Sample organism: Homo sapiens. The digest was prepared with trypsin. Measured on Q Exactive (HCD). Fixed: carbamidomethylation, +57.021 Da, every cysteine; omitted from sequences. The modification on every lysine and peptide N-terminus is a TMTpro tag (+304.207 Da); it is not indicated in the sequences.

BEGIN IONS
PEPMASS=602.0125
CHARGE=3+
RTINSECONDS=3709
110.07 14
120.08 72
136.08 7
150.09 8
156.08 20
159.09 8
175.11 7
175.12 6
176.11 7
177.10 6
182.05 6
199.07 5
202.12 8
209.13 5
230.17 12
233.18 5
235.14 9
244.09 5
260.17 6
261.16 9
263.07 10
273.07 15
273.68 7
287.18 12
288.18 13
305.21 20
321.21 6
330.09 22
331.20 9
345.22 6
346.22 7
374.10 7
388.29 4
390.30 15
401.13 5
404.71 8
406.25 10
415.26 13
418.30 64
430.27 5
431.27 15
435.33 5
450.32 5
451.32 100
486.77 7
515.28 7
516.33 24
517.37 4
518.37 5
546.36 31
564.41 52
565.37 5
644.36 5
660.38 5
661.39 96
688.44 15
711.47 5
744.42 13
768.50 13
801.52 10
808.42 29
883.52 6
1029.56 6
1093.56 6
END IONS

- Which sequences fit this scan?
  LQDM(+15.99)LDGFIK
How sure: 99%

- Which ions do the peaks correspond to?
  - 451.32: y1
- 661.39: b3
- 120.08: imm(F)
- 418.30: b1
- 564.41: y2
- 546.36: b2
- 808.42: b4
- 305.21: whole tag
- 390.30: a1
- 768.50: y4
- 744.42: b4-CH4SO
- 263.07: internal DM(+15.99)
- 261.16: internal FI
- 1093.56: b7
- 883.52: y5
- 1029.56: b7-CH4SO
- 711.47: y3
- 244.09: internal QD
- 644.36: b3-NH3
- 518.37: a2

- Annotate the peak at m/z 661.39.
  m/z 661.39: b3, the first 3 residues (LQD), charge 1+.

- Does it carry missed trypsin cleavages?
  No missed sites.

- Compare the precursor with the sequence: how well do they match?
  The expected m/z is 602.0105, making the error +3.3 ppm.